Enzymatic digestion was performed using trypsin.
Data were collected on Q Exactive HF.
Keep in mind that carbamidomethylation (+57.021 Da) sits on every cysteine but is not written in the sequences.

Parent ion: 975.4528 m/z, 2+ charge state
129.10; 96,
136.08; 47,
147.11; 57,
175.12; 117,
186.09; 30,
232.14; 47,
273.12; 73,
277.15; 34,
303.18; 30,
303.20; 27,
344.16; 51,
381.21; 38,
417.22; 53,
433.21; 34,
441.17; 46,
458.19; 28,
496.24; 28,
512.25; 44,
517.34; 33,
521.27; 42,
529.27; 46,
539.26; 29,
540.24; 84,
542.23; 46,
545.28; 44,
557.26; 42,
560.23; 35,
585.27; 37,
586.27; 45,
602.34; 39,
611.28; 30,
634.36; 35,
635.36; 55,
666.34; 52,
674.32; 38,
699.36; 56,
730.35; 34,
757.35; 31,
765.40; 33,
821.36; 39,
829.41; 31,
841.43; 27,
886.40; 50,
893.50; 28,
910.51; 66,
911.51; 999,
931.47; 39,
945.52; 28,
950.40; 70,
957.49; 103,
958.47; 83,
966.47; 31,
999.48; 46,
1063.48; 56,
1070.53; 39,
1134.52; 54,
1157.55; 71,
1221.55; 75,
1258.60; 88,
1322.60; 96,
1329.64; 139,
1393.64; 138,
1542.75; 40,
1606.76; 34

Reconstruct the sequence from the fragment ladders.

The precursor m/z of 975.4528 at charge 2+ translates to a neutral mass of 1948.891 Da.

y series, read from the C-terminus, beginning at water plus a proton (19.018):
y1 175.12: +156.10 = R
y2 232.14: +57.02 = G
y3 303.18: +71.04 = A
y4 417.22: +114.04 = N
y5 545.28: +128.06 = Q
y6 674.32: +129.04 = E
y7 821.36: +147.04 = M(+15.99)
y8 950.40: +129.04 = E
y9 1063.48: +113.08 = L/I
y10 1134.52: +71.04 = A
y11 1221.55: +87.03 = S
y12 1322.60: +101.05 = T
y13 1393.64: +71.04 = A
y? 1606.76: +213.12 = perhaps G + R, or N + V (order unknown)
What is left from the last y ion to MH+: 343.14 = a stretch that the mass alone does not identify

b-ion ladder, read starting at the N-terminus, from a single proton (1.007):
b? 273.12: +272.11 = a stretch that the mass alone does not identify
b? 344.16: +71.04 = A
b? 458.19: +114.03 = possibly N, or G + G
b? 557.26: +99.07 = V

What the steps support is {272.11}A{114.03}VATSALEM[Oxidation]EQNAGR; they leave the rest open. L stands for leucine or isoleucine, which have the same mass.

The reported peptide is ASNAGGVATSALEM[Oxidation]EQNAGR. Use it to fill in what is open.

The gap of 272.11 is ASN, calculated 272.112.
The gap of 114.03 is GG, calculated 114.043.
Whole peptide: calculated 1948.891 Da, measured 1948.891.

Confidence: 99%
Fragment annotation: 175.12 y1, 232.14 y2, 303.18 y3, 417.22 y4, 545.28 y5, 674.32 y6, 821.36 y7, 950.40 y8, 1063.48 y9, 1134.52 y10, 1221.55 y11, 611.28 y11++, 1322.60 y12, 1393.64 y13, 1606.76 y16, 273.12 b3, 344.16 b4, 458.19 b6, 557.26 b7, 757.35 y7-CH4SO, 886.40 y8-CH4SO, 999.48 y9-CH4SO, 1157.55 y11-CH4SO, 1258.60 y12-CH4SO, 1329.64 y13-CH4SO, 1542.75 y16-CH4SO, 441.17 b6-NH3, 539.26 b7-H2O, 540.24 b7-NH3, 186.09 internal AGG